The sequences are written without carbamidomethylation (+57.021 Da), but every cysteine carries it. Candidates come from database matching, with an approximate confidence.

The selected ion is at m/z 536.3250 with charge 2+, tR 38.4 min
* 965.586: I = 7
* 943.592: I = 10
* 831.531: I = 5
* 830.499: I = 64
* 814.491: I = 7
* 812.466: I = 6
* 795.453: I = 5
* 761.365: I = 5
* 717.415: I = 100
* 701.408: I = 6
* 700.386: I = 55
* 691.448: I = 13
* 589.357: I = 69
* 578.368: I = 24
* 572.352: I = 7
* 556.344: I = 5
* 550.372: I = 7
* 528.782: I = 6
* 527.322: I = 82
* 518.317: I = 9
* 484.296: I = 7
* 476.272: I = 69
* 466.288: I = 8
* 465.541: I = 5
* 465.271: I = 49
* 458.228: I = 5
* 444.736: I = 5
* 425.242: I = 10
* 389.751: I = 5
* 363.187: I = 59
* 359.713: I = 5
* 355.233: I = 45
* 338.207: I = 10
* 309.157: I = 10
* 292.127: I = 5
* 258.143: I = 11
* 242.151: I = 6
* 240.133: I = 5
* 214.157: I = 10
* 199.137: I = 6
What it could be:
1. QLLQILSEK - 0.99
Mods: none | Calculated monoisotopic mass: 1070.6336 Da | Mass error: +1.8 ppm | Intensity explained: 76% | Backbone bonds with an ion: 6 of 8 | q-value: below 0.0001 | Protein's organism: Brucella abortus | Observed mass: 1070.635 Da | Stretches of unproven order: S7-K9
Peak identities:
- 214.16: a2
- 242.15: b2
- 258.14: y2-18
- 338.21: b3-17
- 355.23: b3
- 363.19: y3
- 476.27: y4
- 527.32: precursor-18^2+
- 578.37: b5-18
- 589.36: y5
- 691.45: b6-18
- 700.39: y6-17
- 717.42: y6
- 830.50: y7
- 943.59: y8

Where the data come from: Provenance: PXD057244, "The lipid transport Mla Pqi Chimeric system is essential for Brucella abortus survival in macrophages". organism=Brucella abortus. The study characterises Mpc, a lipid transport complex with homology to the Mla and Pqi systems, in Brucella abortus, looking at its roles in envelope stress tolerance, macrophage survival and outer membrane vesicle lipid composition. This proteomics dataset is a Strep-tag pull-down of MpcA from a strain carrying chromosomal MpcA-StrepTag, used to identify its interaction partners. Conditions of this sample: material: cell lysate; extract: Strep-tag affinity pull-down of MpcA (MagStrep XT beads). The enzyme used for digestion was trypsin. Acquisition was done on timsTOF Pro.